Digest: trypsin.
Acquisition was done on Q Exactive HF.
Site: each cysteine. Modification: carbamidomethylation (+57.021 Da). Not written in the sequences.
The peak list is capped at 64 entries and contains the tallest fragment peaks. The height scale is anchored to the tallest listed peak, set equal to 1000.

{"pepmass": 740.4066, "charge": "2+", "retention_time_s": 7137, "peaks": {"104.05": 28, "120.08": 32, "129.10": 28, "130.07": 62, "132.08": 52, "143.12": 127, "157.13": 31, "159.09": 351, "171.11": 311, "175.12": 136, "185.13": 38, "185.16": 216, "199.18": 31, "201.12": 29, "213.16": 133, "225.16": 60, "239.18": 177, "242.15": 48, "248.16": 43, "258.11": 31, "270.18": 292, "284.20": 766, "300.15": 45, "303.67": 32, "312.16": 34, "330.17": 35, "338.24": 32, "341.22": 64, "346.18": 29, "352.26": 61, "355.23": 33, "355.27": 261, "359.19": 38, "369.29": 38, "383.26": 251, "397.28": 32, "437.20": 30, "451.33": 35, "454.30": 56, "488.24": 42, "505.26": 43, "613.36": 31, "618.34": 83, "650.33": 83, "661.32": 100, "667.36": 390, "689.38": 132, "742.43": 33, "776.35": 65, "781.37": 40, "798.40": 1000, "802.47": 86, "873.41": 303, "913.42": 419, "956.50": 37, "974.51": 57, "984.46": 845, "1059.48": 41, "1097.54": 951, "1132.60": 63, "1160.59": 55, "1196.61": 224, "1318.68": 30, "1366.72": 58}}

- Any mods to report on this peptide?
  No, nothing to report.

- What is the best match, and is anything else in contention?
  IGLVIADMPTFFR (prob. 99%)

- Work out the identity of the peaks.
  [(104.05, "imm(M)"), (120.08, "imm(F)"), (143.12, "a2"), (157.13, "internal IA-CO"), (171.11, "b2"), (175.12, "y1"), (185.13, "internal IA"), (185.16, "internal LV-CO"), (213.16, "internal LV"), (270.18, "internal GLV"), (284.20, "b3"), (300.15, "internal IAD"), (346.18, "internal PTF"), (355.27, "a4"), (383.26, "b4"), (397.28, "internal LVIA"), (650.33, "y5-NH3"), (667.36, "y5"), (781.37, "y6-NH3"), (798.40, "y6"), (913.42, "y7"), (984.46, "y8"), (1097.54, "y9"), (1196.61, "y10"), (1366.72, "y12")]

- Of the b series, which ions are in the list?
  b2, b3 and b4.

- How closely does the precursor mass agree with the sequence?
  The calculated m/z comes out at 740.4051, for an error of +2.1 ppm.

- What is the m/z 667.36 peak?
  m/z 667.36 = y5; the last 5 residues (PTFFR), charge 1+.

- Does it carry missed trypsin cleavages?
  None were missed.